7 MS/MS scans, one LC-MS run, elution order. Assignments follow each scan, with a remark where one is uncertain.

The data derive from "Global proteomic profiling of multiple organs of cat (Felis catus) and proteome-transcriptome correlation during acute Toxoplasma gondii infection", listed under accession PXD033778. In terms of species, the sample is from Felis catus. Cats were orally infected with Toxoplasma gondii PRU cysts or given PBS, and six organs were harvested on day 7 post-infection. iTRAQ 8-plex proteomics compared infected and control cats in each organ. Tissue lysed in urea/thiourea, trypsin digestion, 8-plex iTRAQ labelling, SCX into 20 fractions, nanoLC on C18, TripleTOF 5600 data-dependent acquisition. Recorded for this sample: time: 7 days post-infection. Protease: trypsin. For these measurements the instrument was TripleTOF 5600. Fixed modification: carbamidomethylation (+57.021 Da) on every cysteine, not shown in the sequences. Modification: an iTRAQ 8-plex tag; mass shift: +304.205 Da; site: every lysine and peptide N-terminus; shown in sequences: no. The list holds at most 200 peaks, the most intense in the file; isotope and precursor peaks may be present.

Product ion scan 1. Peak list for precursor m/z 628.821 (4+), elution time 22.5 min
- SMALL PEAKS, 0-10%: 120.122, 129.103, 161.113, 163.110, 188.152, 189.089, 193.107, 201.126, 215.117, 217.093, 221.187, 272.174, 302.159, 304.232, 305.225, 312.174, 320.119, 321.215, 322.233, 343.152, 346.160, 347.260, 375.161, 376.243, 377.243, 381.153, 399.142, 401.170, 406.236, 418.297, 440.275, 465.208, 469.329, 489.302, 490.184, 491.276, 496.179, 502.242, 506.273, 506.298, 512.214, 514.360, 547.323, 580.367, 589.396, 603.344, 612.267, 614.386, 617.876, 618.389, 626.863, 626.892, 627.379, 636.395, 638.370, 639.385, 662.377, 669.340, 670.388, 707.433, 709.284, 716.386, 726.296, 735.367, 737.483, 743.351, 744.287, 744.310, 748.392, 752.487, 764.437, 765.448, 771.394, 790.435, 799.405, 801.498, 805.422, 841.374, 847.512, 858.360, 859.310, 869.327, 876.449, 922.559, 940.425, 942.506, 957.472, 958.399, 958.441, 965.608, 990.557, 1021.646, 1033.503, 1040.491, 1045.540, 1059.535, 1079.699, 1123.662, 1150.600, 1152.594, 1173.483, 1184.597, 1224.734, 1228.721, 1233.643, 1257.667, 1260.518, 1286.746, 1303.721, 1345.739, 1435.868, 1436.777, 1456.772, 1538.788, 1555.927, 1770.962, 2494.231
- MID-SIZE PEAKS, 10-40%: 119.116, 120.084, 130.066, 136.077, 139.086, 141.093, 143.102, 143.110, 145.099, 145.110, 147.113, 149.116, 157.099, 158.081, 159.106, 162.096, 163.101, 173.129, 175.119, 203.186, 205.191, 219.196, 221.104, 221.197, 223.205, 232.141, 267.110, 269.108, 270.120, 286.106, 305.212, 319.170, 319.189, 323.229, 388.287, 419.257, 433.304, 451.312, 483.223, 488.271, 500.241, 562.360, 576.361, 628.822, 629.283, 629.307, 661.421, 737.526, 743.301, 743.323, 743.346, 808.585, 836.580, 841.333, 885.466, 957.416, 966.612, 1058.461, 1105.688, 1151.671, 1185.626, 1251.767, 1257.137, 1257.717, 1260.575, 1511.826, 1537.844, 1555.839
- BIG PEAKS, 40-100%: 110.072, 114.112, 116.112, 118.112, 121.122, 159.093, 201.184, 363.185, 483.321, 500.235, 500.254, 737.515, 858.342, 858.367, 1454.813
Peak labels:
175.119 → y1
232.141 → y2
363.185 → y3
500.241 → y4
743.323 → y6
858.360 → y7
957.416 → y8
1058.461 → y9
1173.483 → y10
1260.518 → y11
737.515 → b1
836.580 → b2
965.608 → b3
483.321 → b3^2
576.361 → b4^2
626.892 → b5^2
670.388 → b6^2
1454.813 → b7
1555.839 → b8
885.466 → b10^2
942.506 → b11^2
215.117 → y2-17
346.160 → y3-17
612.267 → y5-17
726.296 → y6-17
841.333 → y7-17
617.876 → b5-18^2
1436.777 → b7-18
1537.844 → b8-18
808.585 → a2
628.822 → precursor^4
381.153 → int NEH
496.179 → int DNEH
110.072 → H immonium
159.093 → W immonium
305.212 → whole tag
114.112 → reporter ion
116.112 → reporter ion
118.112 → reporter ion
119.116 → reporter ion
120.122 → reporter ion
121.122 → reporter ion
First choice: KVEWTSDTVDNEHMGR
Assignment confidence: very strong
Modifications: only the fixed ones; Share of listed intensity explained: 39%; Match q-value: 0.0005

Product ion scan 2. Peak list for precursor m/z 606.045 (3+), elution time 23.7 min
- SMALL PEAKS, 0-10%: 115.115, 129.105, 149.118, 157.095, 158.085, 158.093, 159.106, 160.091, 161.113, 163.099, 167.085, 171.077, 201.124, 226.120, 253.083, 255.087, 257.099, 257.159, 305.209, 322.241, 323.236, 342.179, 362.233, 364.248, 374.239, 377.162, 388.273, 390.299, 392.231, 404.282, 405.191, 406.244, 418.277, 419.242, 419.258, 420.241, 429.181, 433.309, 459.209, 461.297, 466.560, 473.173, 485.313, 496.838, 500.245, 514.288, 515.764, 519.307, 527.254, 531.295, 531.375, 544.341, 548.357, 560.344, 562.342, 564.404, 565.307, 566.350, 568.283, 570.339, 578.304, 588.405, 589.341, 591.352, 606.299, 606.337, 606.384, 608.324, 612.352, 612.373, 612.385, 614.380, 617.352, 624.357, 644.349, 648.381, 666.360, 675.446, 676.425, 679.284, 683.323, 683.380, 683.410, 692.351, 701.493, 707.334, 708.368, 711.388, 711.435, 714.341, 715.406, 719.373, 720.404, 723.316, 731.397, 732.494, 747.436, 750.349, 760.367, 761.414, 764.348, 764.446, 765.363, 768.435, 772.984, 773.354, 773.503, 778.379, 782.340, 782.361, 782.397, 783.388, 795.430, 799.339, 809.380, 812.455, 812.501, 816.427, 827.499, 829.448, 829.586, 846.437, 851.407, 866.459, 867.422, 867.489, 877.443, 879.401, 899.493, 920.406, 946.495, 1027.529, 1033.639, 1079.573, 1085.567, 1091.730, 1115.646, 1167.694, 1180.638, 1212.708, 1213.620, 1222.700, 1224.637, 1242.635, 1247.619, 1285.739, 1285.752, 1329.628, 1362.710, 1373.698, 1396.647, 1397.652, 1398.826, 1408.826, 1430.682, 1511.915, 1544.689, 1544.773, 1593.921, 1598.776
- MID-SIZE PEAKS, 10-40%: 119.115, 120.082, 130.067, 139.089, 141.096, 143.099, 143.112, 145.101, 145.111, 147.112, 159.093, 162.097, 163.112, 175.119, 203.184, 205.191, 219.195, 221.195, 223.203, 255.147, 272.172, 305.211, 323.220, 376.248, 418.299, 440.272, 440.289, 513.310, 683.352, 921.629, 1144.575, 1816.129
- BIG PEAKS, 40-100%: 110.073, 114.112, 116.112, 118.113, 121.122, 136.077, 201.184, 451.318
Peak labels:
175.119 → y1
272.172 → y2
683.352 → y6
342.179 → y6^2
1115.646 → y7
1285.752 → y9
1398.826 → y10
418.299 → b1
531.375 → b2
588.405 → b3
701.493 → b4
772.984 → b9^2
158.093 → y1-17
255.147 → y2-17
568.283 → y5-18
812.501 → b10-18^2
390.299 → a1
1816.129 → precursor
305.211 → whole tag
114.112 → reporter ion
115.115 → reporter ion
116.112 → reporter ion
118.113 → reporter ion
119.115 → reporter ion
121.122 → reporter ion
First choice: IIGLKPQGEPR
Assignment confidence: strong
Modifications: only the fixed ones; Share of listed intensity explained: 31%; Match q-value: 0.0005; Protein's organism: Felis catus

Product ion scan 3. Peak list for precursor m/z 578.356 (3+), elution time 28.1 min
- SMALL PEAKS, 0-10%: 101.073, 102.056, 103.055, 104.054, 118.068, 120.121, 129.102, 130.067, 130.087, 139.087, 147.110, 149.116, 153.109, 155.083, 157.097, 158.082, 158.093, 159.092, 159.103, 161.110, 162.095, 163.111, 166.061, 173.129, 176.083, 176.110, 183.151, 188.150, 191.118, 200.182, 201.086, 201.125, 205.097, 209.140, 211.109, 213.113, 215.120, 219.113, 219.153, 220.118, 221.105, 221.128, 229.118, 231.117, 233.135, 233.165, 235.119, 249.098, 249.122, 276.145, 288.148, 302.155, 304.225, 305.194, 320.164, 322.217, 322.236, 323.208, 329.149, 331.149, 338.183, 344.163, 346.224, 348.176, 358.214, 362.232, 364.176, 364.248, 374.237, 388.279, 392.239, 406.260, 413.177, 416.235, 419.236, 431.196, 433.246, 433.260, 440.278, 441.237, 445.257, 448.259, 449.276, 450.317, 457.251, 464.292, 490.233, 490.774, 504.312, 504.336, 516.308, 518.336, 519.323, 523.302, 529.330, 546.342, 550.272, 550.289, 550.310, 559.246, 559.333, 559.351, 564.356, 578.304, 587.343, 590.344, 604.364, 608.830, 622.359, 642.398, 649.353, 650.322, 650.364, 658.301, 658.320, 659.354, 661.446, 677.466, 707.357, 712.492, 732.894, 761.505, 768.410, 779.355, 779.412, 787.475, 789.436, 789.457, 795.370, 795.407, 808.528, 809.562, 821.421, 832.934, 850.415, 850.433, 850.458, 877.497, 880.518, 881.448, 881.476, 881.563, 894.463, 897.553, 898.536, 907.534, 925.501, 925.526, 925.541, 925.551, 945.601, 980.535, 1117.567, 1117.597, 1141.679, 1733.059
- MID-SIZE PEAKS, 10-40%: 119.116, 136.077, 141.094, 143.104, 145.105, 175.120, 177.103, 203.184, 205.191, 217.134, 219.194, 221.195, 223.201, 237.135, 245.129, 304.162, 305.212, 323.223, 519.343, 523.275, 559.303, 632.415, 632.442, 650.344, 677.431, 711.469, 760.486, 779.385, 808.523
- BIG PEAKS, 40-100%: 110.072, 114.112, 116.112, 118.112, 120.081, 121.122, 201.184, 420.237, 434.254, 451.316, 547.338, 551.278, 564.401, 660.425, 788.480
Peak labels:
451.316 → y1
564.401 → y2
711.469 → y3
808.523 → y4
434.254 → b1
547.338 → b2
660.425 → b3
788.480 → b4
925.541 → b5
529.330 → b2-18
907.534 → b5-18
406.260 → a1
519.343 → a2
760.486 → a4
1733.059 → precursor
217.134 → int PF-28
235.119 → int HP
245.129 → int PF
358.214 → int PFL
102.056 → E immonium
110.072 → H immonium
305.212 → whole tag
114.112 → reporter ion
116.112 → reporter ion
118.112 → reporter ion
119.116 → reporter ion
120.121 → reporter ion
121.122 → reporter ion
First choice: ELLQHPFLK
Assignment confidence: very strong
Modifications: only the fixed ones; Share of listed intensity explained: 49%; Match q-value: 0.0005

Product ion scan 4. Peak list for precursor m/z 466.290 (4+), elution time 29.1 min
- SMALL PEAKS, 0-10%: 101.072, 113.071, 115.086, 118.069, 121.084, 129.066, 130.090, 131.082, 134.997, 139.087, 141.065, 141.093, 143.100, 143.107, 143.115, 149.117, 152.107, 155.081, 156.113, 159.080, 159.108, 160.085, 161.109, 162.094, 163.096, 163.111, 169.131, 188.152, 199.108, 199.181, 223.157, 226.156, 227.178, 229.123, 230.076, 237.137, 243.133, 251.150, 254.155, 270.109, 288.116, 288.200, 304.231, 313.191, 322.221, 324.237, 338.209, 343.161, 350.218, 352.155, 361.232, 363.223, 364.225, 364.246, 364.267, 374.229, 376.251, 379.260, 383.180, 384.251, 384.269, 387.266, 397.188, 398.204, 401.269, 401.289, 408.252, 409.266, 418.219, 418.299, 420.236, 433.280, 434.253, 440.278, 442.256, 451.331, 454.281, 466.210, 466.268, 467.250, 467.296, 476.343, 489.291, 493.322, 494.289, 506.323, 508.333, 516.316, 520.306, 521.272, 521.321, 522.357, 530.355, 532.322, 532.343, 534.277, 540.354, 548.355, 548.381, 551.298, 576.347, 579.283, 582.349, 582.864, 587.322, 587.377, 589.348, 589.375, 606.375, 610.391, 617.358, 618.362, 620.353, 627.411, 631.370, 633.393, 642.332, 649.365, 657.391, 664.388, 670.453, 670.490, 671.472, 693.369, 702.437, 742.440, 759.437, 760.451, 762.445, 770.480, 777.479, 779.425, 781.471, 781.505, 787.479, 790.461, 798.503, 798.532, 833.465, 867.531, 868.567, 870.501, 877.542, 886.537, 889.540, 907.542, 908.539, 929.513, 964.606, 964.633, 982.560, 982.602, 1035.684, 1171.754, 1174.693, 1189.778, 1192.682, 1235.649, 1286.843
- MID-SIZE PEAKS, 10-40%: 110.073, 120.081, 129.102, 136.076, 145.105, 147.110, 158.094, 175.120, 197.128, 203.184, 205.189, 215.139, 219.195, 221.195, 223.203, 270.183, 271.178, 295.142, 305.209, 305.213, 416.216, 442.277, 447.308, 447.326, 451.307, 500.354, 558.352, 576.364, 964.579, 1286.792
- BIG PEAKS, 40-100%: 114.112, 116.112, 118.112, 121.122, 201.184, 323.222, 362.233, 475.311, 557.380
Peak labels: none made
First choice: none found

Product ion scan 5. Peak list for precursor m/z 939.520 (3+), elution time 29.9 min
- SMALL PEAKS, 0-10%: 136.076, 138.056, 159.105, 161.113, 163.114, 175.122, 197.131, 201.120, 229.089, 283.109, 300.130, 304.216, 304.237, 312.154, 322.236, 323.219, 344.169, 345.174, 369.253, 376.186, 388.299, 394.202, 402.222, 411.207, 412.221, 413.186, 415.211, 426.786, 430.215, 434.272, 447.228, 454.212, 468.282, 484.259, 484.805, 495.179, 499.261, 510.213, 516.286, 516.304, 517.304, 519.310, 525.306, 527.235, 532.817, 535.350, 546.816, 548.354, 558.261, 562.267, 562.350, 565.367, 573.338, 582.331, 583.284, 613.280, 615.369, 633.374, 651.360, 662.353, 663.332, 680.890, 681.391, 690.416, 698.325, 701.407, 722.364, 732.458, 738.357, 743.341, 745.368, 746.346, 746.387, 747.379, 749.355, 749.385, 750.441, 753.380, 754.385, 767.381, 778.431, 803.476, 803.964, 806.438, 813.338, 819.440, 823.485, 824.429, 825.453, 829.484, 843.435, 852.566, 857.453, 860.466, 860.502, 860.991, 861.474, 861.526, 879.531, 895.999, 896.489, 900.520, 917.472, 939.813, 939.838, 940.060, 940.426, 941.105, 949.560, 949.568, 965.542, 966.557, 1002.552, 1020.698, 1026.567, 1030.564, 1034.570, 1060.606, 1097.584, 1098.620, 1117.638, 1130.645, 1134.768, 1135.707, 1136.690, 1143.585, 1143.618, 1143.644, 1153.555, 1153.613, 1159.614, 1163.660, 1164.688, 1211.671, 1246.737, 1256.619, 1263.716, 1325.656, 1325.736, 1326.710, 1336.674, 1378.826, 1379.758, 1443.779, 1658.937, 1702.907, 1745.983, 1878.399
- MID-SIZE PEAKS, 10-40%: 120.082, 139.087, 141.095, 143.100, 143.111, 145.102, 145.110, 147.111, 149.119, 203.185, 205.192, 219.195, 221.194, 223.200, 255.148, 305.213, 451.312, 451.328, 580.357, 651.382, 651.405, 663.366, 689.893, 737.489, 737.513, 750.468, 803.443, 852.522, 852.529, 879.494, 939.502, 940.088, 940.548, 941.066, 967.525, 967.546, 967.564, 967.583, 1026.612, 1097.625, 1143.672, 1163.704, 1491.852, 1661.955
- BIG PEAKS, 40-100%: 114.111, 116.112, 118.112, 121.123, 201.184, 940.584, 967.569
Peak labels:
451.312 → y1
580.357 → y2
651.405 → y3
750.468 → y4
879.494 → y5
1026.567 → y6
1097.625 → y7
1211.671 → y8
663.366 → y9^2
737.513 → b1
369.253 → b1^2
852.529 → b2
967.569 → b3
532.817 → b4^2
1163.704 → b5
689.893 → b7^2
1491.852 → b8
803.443 → b9^2
860.466 → b10^2
895.999 → b11^2
562.350 → y2-18
732.458 → y4-18
949.568 → b3-18
573.338 → b5-18^2
1246.737 → b6-18
680.890 → b7-18^2
681.391 → b7-17^2
1702.907 → b10-17
300.130 → int NNA
312.154 → int DPV
376.186 → int FEV
412.221 → int PVTN
525.306 → int PVTNL
305.213 → whole tag
114.111 → reporter ion
116.112 → reporter ion
118.112 → reporter ion
121.123 → reporter ion
1098.620 → y7 iso1
First choice: KDDPVTNLNNAFEVAEK
Assignment confidence: very strong
Modifications: only the fixed ones; Share of listed intensity explained: 36%; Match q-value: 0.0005; Protein's organism: Felis catus

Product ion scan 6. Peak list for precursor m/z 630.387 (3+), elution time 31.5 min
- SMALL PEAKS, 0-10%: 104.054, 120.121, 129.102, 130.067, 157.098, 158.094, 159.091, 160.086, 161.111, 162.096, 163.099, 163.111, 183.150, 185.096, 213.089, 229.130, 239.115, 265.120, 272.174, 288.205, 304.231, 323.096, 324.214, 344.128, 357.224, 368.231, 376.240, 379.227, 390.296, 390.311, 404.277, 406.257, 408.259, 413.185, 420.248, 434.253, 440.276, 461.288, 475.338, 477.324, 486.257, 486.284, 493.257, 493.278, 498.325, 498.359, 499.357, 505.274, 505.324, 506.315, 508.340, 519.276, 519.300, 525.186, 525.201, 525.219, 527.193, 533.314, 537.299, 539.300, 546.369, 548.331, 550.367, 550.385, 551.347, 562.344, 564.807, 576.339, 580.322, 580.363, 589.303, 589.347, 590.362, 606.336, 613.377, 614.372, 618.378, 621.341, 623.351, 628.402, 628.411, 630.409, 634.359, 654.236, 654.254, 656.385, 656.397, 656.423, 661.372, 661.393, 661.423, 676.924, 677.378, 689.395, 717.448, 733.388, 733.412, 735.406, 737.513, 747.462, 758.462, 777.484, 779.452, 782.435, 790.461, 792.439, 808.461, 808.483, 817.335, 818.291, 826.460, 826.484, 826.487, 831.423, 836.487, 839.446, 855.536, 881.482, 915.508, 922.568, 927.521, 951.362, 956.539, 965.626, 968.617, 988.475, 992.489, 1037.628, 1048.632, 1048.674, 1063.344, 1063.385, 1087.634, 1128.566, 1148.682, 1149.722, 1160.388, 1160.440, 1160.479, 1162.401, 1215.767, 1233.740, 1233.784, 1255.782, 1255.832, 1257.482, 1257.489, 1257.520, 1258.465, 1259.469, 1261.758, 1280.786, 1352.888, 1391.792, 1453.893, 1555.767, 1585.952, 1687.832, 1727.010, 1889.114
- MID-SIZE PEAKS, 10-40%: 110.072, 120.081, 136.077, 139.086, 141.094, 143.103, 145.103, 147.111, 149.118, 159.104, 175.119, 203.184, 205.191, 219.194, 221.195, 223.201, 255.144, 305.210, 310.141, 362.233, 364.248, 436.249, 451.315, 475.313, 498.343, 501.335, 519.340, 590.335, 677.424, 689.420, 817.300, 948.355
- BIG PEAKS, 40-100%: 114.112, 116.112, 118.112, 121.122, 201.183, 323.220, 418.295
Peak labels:
175.119 → y1
272.174 → y2
498.343 → y4
613.377 → y5
1255.782 → y8
628.411 → y8^2
676.924 → y9^2
1453.893 → y10
436.249 → b1
537.299 → b2
634.359 → b3
1391.792 → b7
158.094 → y1-17
255.144 → y2-17
368.231 → y3-17
519.300 → b2-18
826.484 → b5-18
408.259 → a1
104.054 → M immonium
305.210 → whole tag
114.112 → reporter ion
116.112 → reporter ion
118.112 → reporter ion
120.121 → reporter ion
121.122 → reporter ion
First choice: MTPPIKDLLPR
Assignment confidence: strong
Modifications: only the fixed ones; Share of listed intensity explained: 31%; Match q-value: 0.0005; Protein's organism: Felis catus

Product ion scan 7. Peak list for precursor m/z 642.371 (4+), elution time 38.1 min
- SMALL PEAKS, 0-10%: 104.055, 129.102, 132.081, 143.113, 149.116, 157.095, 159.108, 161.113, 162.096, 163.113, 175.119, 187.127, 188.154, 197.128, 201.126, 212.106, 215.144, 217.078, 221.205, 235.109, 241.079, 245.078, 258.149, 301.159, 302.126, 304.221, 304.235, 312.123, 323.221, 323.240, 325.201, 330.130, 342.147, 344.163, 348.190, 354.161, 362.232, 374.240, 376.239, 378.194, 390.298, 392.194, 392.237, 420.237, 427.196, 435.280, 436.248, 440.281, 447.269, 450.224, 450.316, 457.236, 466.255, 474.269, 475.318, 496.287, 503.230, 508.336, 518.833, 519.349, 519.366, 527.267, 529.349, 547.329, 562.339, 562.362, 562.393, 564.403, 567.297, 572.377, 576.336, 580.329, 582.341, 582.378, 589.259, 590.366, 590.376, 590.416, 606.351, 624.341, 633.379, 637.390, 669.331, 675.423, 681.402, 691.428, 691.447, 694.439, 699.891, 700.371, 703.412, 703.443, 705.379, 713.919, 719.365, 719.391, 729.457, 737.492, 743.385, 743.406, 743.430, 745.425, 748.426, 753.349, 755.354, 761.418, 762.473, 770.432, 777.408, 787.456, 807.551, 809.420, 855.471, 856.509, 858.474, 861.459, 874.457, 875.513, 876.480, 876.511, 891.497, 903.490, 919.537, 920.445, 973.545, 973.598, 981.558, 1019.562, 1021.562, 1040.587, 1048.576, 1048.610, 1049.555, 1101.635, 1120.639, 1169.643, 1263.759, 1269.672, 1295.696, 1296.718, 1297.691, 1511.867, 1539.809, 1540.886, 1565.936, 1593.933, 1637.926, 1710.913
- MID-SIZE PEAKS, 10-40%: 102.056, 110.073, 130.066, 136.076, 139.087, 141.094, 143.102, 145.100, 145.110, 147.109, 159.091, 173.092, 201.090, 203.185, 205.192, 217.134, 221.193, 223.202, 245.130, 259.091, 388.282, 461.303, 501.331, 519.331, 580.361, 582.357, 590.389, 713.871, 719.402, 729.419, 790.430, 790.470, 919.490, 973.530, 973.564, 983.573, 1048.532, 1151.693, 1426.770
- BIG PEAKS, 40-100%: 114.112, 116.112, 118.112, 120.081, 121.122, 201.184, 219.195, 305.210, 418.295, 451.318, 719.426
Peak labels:
451.318 → y1
582.357 → y2
729.419 → y3
876.480 → y4
973.564 → y5
418.295 → b1
519.349 → b2
590.376 → b3
719.426 → b4
790.470 → b5
919.490 → b6
1048.532 → b7
1593.933 → b9
919.537 → b11^2
501.331 → b2-18
572.377 → b3-18
390.298 → a1
562.393 → a3
691.428 → a4
1565.936 → a9
330.130 → int EAE
392.194 → int PFF
102.056 → E immonium
104.055 → M immonium
305.210 → whole tag
114.112 → reporter ion
116.112 → reporter ion
118.112 → reporter ion
121.122 → reporter ion
First choice: LTAEAEELKPFFMK
Assignment confidence: very strong
Modifications: only the fixed ones; Share of listed intensity explained: 36%; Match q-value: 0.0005; Protein's organism: Felis catus